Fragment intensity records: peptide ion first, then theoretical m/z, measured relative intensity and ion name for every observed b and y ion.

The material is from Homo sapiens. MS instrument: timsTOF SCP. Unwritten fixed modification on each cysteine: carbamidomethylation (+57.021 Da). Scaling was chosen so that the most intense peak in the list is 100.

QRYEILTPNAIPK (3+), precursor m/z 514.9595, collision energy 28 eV
320.195   63 = y6++
345.682   76 = b5++
370.719   64 = y7++
402.224   52 = b6++
428.287   47 = y4
452.748   100 = b7++
542.330   25 = y5
577.273   72 = b4
639.382   39 = y6
650.356   49 = b11++
690.357   86 = b5
740.430   63 = y7
803.441   20 = b6
853.514   51 = y8
904.489   26 = b7

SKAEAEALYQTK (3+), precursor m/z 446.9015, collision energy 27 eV
270.145   33 = y4++
287.171   53 = b3
376.219   80 = y3
416.214   58 = b4
482.243   57 = b9++
487.251   41 = b5
539.282   100 = y4
616.294   53 = b6
652.366   51 = y5
687.331   54 = b7
723.404   31 = y6
800.415   80 = b8

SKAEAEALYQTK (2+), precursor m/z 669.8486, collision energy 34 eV
216.134   78 = b2
287.171   39 = b3
376.219   86 = y3
416.214   50 = b4
487.251   88 = b5
539.282   34 = y4
616.294   34 = b6
652.366   62 = y5
687.331   37 = b7
723.404   99 = y6
800.415   100 = b8
852.446   16 = y7
923.483   42 = y8
963.478   60 = b9
1052.526   32 = y9
1123.563   33 = y10
1192.584   33 = b11

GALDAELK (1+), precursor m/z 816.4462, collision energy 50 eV
242.150   82 = b3
260.197   63 = y2
357.177   100 = b4
389.239   54 = y3
428.214   97 = b5
460.277   88 = y4
557.257   86 = b6
575.304   36 = y5
670.341   69 = b7
688.388   55 = y6

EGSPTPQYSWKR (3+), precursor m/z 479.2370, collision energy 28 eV
303.214   14 = y2
434.227   18 = y6++
482.754   100 = y7++
489.293   50 = y3
533.277   16 = y8++
569.257   15 = b6
576.325   34 = y4
581.804   21 = y9++
625.320   17 = y10++
739.389   41 = y5
867.447   19 = y6
964.500   35 = y7
1162.600   8 = y9

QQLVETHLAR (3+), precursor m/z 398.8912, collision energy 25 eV
246.156   55 = y2
257.124   47 = b2
359.240   64 = y3
363.698   100 = y6++
413.233   87 = y7++
469.775   93 = y8++
496.299   72 = y4
597.347   40 = y5
726.389   74 = y6
825.458   60 = y7